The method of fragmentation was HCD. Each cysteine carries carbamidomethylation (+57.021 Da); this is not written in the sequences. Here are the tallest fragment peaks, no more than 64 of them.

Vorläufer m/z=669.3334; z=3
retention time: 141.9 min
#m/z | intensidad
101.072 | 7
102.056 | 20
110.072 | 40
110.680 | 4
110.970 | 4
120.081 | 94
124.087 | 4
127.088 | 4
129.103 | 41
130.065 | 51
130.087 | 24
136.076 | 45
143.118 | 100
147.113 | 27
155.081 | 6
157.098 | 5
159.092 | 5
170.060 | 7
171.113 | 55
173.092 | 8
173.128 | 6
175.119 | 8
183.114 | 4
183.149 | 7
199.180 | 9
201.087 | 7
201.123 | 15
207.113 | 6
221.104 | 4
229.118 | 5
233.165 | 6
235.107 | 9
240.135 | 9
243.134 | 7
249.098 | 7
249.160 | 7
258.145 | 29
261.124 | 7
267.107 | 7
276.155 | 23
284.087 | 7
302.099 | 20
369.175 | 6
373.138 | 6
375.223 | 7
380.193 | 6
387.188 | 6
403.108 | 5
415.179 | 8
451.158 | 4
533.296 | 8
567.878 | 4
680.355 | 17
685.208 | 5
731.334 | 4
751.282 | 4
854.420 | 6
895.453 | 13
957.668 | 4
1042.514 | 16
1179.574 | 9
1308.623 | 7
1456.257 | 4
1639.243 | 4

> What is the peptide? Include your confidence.
VAEGDLIEHFSQFGTVEK
Estimated confidence: 0.99

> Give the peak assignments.
147.113 y1; 276.155 y2; 375.223 y3; 533.296 y5; 680.355 y6; 895.453 y8; 1042.514 y9; 1179.574 y10; 1308.623 y11; 171.113 b2; 129.103 y1-H2O; 130.087 y1-NH3; 258.145 y2-H2O; 143.118 a2; 173.092 internal AE-CO; 173.128 internal TV-CO; 183.114 internal TV-H2O; 201.087 internal AE; 201.123 internal TV; 207.113 internal FS-CO; 229.118 internal DL; 235.107 internal FS; 243.134 internal IE; 249.098 internal EH-H2O; 267.107 internal EH; 284.087 internal EGD-H2O; 302.099 internal EGD; 373.138 internal AEGD; 380.193 internal IEH; 387.188 internal GTVE; 415.179 internal EGDL; 101.072 imm Q; 102.056 imm E; 110.072 imm H; 120.081 imm F

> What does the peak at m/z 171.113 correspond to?
m/z: 171.113 | Ion: b2 | Description: the first 2 residues (VA), charge 1+

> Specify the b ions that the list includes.
b2.